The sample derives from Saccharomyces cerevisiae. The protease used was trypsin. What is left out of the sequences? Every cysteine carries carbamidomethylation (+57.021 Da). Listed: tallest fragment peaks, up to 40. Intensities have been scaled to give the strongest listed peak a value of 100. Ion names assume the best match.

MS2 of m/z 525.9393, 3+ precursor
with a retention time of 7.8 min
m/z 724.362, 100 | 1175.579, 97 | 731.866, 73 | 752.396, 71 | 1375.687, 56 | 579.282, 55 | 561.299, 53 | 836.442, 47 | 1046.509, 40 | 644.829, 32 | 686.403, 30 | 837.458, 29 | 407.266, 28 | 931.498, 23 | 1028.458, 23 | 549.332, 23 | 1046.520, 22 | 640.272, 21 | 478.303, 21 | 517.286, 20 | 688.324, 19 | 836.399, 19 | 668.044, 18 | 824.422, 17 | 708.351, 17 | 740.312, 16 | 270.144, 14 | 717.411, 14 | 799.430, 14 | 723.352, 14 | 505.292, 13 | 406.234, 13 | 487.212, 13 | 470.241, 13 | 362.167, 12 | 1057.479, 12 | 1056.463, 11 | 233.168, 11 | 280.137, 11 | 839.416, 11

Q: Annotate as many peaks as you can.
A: 407.266 -> y3 +FLK | 478.303 -> y4 +A | 549.332 -> y5 +A | 686.403 -> y6 +H | 931.498 -> y9 +SSA | 1046.520 -> y10 +D | 1175.579 -> y11 +E | 644.829 -> y12++ +L | 1375.687 -> y13 +S | 731.866 -> y14++ +S | 579.282 -> y11-H2O++ | 723.352 -> y14-NH3++ | 270.144 -> b3-H2O

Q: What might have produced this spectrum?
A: LSSLEDSSAHAAFLK (prob. 99%)

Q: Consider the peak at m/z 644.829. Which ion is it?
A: The peak at m/z 644.829 comes from y12++, that is, the last 12 residues (LEDSSAHAAFLK), charge 2+.

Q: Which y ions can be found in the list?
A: y3, y4, y5, y6, y9, y10, y11, y12, y13 and y14.